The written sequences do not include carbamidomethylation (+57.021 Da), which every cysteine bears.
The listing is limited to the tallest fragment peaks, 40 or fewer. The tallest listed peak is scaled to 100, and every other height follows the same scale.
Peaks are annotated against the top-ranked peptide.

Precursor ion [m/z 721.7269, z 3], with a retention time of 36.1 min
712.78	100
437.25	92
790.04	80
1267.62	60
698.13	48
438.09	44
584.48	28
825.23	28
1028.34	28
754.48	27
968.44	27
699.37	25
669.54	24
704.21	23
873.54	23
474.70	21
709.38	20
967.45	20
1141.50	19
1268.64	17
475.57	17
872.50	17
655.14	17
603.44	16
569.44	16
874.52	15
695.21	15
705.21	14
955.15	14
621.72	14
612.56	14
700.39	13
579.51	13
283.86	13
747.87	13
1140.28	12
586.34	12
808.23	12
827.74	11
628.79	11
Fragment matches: y_6 at 655.14, y_8 at 825.23, b_14^2 at 669.54, b_15^2 at 698.13, b_17^2 at 790.04, y_8-NH3 at 808.23
Peptide matches:
1. GAINDVNANDAAVIGIAPNVVR [60%]

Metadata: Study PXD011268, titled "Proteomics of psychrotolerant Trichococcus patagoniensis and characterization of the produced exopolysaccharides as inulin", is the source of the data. Source organism: Trichococcus patagoniensis. The sample: strain: DSM 18806T; material: cells; treatment: growth at 30 °C; extract: French press lysate, in-gel tryptic digest; fraction: gel slice b. Digestion protease: trypsin. The spectra come from LTQ Orbitrap, and fragmentation was by CID. Fragments were measured at unit resolution, so match them within 0.5 m/z.